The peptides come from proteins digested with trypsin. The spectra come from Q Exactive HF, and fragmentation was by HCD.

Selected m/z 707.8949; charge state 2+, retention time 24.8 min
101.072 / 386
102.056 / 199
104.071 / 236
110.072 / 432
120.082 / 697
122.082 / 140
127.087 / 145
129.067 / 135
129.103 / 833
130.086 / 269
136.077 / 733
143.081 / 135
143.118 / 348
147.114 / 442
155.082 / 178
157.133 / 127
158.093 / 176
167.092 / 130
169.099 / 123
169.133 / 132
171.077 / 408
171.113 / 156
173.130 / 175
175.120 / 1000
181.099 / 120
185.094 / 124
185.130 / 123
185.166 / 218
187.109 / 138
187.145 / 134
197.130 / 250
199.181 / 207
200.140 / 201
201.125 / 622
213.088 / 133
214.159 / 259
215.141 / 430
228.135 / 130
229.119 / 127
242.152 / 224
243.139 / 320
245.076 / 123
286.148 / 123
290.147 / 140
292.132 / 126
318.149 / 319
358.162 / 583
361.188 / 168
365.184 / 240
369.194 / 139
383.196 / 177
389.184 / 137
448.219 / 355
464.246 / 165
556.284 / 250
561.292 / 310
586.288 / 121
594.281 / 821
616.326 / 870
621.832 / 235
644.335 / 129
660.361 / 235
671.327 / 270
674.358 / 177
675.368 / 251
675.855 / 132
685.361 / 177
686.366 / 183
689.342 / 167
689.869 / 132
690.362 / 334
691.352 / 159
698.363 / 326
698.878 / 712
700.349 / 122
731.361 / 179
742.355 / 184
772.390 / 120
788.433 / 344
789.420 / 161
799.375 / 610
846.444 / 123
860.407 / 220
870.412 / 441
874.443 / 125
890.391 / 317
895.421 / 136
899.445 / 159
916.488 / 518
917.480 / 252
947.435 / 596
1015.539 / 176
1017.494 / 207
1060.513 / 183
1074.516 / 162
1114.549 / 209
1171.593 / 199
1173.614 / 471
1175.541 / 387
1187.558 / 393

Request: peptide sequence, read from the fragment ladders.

The precursor at m/z 707.8949, charge 2+, has a neutral mass of 1413.775 Da.

y series, C-terminal end first, starting from the mass of water plus a proton (19.018):
y1 175.120: +156.102 = R
y2 361.188: +186.068 = E(+57.02)
y3 448.219: +87.031 = S
y4 561.292: +113.073 = L/I
y5 660.361: +99.069 = V
y6 788.433: +128.072 = Q
y7 916.488: +128.055 = Q
y8 1015.539: +99.051 = V
y10 1173.614: +158.075 = possibly A + S, or G + T (order not shown)
MH+ - last y ion: 241.17 = possibly K + L/I (order not shown)

What the steps support is <241.17><158.075>VQQVLSE(cam)R; they leave the rest open. L stands for leucine or isoleucine, which have the same mass.

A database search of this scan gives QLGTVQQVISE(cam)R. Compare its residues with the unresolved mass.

QL accounts for the 241.17 gap (calc. 241.143).
GT accounts for the 158.075 gap (calc. 158.069).
Calculated mass 1413.758 Da; observed 1413.775 Da.

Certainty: fairly confident
Annotated peaks:
ion	m/z
y1	175.12
precursor-H2O++	698.88
y7	916.49
y10	1173.61
a1	101.07
y3	448.22
y6	788.43
y4	561.29
a2	214.16
y5	660.36
b2	242.15
b4-NH3	383.20
y1-NH3	158.09
y8	1015.54
y2	361.19
y7-NH3	899.45